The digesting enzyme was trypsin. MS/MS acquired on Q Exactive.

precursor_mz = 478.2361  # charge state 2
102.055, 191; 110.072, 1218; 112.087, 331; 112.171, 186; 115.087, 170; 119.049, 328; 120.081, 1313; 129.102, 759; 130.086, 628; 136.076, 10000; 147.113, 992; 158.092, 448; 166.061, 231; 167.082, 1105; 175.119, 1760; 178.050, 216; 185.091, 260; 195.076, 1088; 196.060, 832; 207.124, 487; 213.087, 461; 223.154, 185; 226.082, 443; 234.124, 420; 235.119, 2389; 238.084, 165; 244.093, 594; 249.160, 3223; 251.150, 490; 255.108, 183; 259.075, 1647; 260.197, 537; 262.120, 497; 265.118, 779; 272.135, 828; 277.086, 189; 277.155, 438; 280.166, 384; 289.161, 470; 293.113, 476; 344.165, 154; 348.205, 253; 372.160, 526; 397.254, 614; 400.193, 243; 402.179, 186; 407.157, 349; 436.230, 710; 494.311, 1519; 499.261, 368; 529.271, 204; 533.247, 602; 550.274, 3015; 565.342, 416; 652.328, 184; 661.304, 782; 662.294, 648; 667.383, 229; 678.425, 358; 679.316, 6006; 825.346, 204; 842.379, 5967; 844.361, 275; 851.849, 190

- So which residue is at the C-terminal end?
  Arginine, symbol R.

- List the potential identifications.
  IYENFNR
Match confidence: 0.99

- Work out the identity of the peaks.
  m/z 175.119: y1+
m/z 289.161: y2+
m/z 436.230: y3+
m/z 550.274: y4+
m/z 679.316: y5+
m/z 842.379: y6+
m/z 277.155: b2+
m/z 158.092: y1-NH3+
m/z 272.135: y2-NH3+
m/z 533.247: y4-NH3+
m/z 661.304: y5-H2O+
m/z 662.294: y5-NH3+
m/z 825.346: y6-NH3+
m/z 249.160: a2+
m/z 226.082: int EN-H2O
m/z 234.124: int NF-CO
m/z 244.093: int EN
m/z 262.120: int NF
m/z 265.118: int YE-CO
m/z 293.113: int YE
m/z 407.157: int YEN
m/z 102.055: imm E
m/z 112.087: imm R-NH3
m/z 120.081: imm F
m/z 136.076: imm Y
Looks chimeric with: EM[Oxidation]LAPHLK (2+, m/z 477.76): y1+ 147.113, y2+ 260.197, b2+ 277.086, y3+ 397.254, y4+ 494.311, y5+ 565.342, y6+ 678.425